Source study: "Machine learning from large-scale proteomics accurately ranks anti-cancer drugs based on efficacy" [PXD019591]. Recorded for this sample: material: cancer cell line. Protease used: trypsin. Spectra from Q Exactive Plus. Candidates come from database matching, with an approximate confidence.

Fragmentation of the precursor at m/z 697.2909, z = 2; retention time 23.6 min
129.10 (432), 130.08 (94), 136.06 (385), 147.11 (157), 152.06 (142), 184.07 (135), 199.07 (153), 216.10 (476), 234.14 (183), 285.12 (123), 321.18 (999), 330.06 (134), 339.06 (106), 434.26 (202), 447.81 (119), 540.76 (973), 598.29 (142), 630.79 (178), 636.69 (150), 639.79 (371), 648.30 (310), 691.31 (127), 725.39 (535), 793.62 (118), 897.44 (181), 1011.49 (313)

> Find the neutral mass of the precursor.
Computed: 1392.567 Da. Method: (m/z − 1.00728) × 2.

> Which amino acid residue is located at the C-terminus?
It is lysine (K).

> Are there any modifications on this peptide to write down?
Yes, it has phosphorylation on S3.

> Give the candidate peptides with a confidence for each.
* TNS[+79.9663]GGGDGPHISSK, probability 0.99

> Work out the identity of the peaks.
129.10 -> y1-H2O | 130.08 -> y1-NH3 | 147.11 -> y1 | 199.07 -> b2-NH3 | 216.10 -> b2 | 234.14 -> y2 | 285.12 -> b3-H3PO4 | 321.18 -> y3 | 434.26 -> y4 | 540.76 -> y12-H3PO4++ | 648.30 -> precursor-H3PO4++ | 725.39 -> y7 | 897.44 -> y9 | 1011.49 -> y11

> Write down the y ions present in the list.
y1, y2, y3, y4, y7, y9 and y11.